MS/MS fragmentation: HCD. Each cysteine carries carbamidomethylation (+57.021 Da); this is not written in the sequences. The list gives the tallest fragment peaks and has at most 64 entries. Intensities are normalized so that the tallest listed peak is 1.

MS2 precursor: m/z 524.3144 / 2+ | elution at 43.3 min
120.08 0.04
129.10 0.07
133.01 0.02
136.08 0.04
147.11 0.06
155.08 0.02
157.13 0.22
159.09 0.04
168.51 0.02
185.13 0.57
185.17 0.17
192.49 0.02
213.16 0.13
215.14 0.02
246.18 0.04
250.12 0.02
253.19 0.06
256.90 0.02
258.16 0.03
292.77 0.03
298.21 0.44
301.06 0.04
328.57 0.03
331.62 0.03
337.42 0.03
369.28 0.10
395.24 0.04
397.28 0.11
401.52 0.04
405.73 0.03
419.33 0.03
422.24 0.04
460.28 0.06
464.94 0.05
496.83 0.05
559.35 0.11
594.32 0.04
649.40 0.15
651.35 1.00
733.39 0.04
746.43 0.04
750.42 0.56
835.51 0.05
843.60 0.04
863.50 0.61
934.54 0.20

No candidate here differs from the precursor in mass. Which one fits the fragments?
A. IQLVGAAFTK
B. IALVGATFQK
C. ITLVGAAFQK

Answer: B

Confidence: 99%
What each peak is: y(1) (147.11) | y(3) (422.24) | y(5) (594.32) | y(6) (651.35) | y(7) (750.42) | y(8) (863.50) | y(9) (934.54) | b(2) (185.13) | b(3) (298.21) | b(4) (397.28) | y(1)-18 (129.10) | y(7)-17 (733.39) | a(2) (157.13) | a(4) (369.28) | int(LV-28) (185.17) | int(LV) (213.16) | immonium F (120.08)